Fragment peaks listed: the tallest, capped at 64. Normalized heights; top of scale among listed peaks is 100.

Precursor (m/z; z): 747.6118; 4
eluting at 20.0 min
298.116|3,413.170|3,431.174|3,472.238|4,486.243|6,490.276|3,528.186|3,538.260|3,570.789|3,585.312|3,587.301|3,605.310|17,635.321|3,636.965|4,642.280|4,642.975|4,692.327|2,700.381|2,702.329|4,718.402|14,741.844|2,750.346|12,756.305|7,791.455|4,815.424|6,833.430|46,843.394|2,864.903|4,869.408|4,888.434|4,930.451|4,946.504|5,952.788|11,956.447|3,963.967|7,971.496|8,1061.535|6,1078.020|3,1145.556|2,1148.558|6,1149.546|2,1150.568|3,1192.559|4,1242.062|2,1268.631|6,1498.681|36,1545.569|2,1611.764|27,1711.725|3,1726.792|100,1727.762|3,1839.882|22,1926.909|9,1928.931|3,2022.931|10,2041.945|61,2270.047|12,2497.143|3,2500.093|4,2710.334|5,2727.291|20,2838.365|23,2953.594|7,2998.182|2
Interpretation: KWDGKDGALPAEDDIDLSDIDLDKTEL
Certainty: 0.99
Not ruled out: none in contention
Calculated monoisotopic mass: 2986.4295 Da
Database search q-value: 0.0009
Protein: Protein disulfide-isomerase A6 homolog (pdi-6, Q11067)
Residues the ladder does not order: K1-L9, P10-E12, D23-T25
Peak assignments:
| m/z | ion |
|---|---|
| 413.170 | internal-PAED |
| 431.174 | internal-DLSD |
| 472.238 | internal-DLDK |
| 486.243 | b9(2+) |
| 587.301 | y5-18 |
| 605.310 | y5 |
| 642.975 | b18(3+) |
| 692.327 | b13(2+) |
| 700.381 | y6-18 |
| 718.402 | y6 |
| 815.424 | y7-18 |
| 833.430 | y7 |
| 946.504 | y8 |
| 952.788 | b26(3+) |
| 963.967 | b18(2+) |
| 971.496 | b9 |
| 1061.535 | y9 |
| 1078.020 | b20(2+) |
| 1148.558 | y10 |
| 1268.631 | b12 |
| 1498.681 | b14 |
| 1611.764 | b15 |
| 1726.792 | b16 |
| 1839.882 | b17 |
| 1926.909 | b18 |
| 2041.945 | b19 |
| 2270.047 | b21 |
| 2727.291 | b25 |
| 2838.365 | b26-18 |

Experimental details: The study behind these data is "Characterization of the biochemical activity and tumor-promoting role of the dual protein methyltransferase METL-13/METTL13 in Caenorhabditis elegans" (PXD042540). This one is from Caenorhabditis elegans. The protease here was Glu-C.